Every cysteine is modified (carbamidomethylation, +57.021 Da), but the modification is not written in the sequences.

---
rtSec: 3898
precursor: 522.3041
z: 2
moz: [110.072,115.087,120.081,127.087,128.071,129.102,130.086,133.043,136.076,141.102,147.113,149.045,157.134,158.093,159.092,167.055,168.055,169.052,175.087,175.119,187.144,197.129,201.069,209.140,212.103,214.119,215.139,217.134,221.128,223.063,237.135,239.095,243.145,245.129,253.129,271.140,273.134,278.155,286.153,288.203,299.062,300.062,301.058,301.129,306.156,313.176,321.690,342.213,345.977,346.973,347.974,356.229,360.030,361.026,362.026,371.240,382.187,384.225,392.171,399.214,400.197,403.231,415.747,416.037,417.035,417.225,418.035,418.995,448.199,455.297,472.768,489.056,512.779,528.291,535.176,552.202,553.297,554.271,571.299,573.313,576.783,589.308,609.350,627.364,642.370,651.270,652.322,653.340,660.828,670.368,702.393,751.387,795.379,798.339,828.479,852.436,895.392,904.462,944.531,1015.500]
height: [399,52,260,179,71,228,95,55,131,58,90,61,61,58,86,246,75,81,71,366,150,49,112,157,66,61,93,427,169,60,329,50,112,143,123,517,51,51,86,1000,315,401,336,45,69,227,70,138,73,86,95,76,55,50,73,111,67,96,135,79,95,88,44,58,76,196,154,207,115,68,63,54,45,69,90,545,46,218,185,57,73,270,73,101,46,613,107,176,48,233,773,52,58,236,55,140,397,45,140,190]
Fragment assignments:
175.119	y1 +R
288.203	y2 +L
403.231	y3 +D
589.308	y4 +W
702.393	y5 +I
944.531	y6 +K(+114.04)
472.768	y6++
342.213	b2 +VK(+114.04)
455.297	b3 +I
158.093	y1-NH3
571.299	y4-H2O
286.153	y4-H2O++
159.092	Imm-W
Call: VK(+114.04)IWDLR
How sure: about even
Also possible: VK(+114.04)LWDLR - about even
Leucine and isoleucine cannot be told apart here.
Measured neutral mass: 1042.594 Da

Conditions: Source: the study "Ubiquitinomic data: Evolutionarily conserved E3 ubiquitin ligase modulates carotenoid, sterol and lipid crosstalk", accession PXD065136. This one is from Phaffia rhodozyma. Cleavage enzyme: trypsin. The spectra come from Q Exactive HF-X, and fragmentation was by HCD.